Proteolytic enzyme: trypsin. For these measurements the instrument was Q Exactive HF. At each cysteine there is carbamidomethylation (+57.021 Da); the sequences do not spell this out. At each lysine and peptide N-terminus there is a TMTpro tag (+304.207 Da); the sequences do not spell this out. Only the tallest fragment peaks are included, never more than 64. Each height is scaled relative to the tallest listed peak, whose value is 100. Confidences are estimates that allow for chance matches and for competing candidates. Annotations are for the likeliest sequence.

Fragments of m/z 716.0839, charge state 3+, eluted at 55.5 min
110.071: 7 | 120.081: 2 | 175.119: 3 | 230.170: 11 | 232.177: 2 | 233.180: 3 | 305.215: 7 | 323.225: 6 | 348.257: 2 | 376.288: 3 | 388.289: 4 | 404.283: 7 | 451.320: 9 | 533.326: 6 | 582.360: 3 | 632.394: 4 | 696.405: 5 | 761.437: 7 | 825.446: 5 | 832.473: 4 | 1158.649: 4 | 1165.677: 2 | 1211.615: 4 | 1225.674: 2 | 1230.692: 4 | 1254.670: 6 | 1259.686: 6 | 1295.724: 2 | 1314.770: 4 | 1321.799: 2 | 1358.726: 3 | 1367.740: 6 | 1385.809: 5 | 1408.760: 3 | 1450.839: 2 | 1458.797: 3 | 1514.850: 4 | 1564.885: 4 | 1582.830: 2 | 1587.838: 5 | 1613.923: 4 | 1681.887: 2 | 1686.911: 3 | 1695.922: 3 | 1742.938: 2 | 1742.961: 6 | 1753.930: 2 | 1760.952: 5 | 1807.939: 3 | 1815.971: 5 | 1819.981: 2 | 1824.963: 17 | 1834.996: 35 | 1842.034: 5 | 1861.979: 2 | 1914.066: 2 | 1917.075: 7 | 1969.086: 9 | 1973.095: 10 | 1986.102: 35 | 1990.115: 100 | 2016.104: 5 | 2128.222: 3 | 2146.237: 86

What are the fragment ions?
451.320 -> y(1) +K, 582.360 -> y(2) +M, 696.405 -> y(3) +N, 825.446 -> y(4) +E, 1314.770 -> y(6) +GK, 1385.809 -> y(7) +A, 1514.850 -> y(8) +E, 1613.923 -> y(9) +V, 1742.961 -> y(10) +E, 404.283 -> b(1) +V, 533.326 -> b(2) +E, 632.394 -> b(3) +V, 761.437 -> b(4) +E, 832.473 -> b(5) +A, 1321.799 -> b(7) +GK, 1450.839 -> b(8) +E, 1564.885 -> b(9) +N, 1695.922 -> b(10) +M, 376.288 -> a(1), 2146.237 -> precursor, 305.215 -> cleaved tag

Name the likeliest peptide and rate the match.
- VEVEAGKENMK: 99%

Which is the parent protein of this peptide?
Metal transporter CNNM4 (Cnnm4, P0C588), residues 618 to 628.